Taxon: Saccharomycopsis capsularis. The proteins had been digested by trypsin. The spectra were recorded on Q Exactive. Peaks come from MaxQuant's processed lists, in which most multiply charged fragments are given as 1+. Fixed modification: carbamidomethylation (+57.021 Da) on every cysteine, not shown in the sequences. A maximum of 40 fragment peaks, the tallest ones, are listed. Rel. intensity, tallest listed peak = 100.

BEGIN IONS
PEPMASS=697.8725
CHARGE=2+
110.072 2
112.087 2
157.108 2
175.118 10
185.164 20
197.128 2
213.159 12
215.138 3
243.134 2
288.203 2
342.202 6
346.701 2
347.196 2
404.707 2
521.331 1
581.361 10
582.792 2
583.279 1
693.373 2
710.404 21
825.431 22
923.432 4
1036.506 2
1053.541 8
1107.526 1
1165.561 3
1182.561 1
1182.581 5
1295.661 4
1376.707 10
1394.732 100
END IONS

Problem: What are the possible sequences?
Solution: VIEIDDEHRLR 0.99

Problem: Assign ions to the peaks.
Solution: 110.072: immonium H, 112.087: immonium R-17, 157.108: y1-18, 175.118: y1, 185.164: a2, 213.159: b2, 215.138: internal IE-28, 243.134: internal IE, 288.203: y2, 342.202: b3, 346.701: y5-18(2+), 347.196: y5-17(2+), 404.707: y6-17(2+), 581.361: y4, 582.792: y9-18(2+), 583.279: y9-17(2+), 693.373: y5-17, 710.404: y5, 825.431: y6, 923.432: y7-17, 1036.506: y8-17, 1053.541: y8, 1165.561: y9-17, 1182.581: y9, 1295.661: y10, 1394.732: prec

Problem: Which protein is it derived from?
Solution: 40S ribosomal protein S6 (DASC09_037600, A0AAV5QPE7, Saccharomycopsis crataegensis), residues 15 to 25.